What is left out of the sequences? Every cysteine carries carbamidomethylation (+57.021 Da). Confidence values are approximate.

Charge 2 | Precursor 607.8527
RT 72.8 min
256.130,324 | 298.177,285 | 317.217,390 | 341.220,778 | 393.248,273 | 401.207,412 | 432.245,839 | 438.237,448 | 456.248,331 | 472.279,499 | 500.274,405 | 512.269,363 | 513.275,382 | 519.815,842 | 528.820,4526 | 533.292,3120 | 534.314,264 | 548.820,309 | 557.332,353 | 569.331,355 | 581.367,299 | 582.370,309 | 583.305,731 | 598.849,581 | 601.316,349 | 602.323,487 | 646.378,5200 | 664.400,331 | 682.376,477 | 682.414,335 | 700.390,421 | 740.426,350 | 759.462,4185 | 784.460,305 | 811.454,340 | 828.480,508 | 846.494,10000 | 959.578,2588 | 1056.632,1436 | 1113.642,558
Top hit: TGPLSLLTDAVK
Certainty: confident, 99%
Alternative assignments: n/a
Mass error: -0.8 ppm | Share of listed intensity explained: 83% | Bond coverage: 9 of 11 | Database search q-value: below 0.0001 | Protein: Small nuclear ribonucleoprotein Sm D2 (BJG266_LOCUS33326, A0A815IEY3) | Location: 28-39 | Measured neutral mass: 1213.691 Da
Peaks accounted for:
b3: 256.130
internal-PLS: 298.177
y3: 317.217
internal-LTDA: 401.207
y4: 432.245
b5-H2O: 438.237
b5: 456.248
y10-H2O++: 519.815
y10++: 528.820
y5: 533.292
y11-NH3++: 548.820
y11++: 557.332
b6: 569.331
parent-H2O++: 598.849
y6: 646.378
b7-H2O: 664.400
b7: 682.414
y7: 759.462
y8-H2O: 828.480
y8: 846.494
y9: 959.578
y10: 1056.632

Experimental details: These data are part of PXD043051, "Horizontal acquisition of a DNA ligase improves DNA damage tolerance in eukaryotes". The sample is from Adineta vaga. Sample conditions: material: whole animal soluble protein extract. Digestion of the proteins employed trypsin. Acquisition instrument: timsTOF Pro.